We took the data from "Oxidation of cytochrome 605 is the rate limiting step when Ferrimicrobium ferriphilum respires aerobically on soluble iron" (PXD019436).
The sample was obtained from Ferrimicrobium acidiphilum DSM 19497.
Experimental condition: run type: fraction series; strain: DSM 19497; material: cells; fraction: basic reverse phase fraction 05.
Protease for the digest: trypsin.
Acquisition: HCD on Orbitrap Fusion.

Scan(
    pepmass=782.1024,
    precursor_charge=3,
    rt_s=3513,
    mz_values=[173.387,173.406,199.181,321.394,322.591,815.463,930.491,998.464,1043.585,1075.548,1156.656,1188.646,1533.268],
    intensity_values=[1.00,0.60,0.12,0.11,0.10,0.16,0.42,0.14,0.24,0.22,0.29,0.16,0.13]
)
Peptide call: LIGAAGYSGWVILLDEVELIGR (confidence 60%)
Neutral mass: 2343.285 Da
Identified fragments: 199.181 = a2, 815.463 = y7, 930.491 = y8, 1043.585 = y9, 1075.548 = b11, 1156.656 = y10, 1188.646 = b12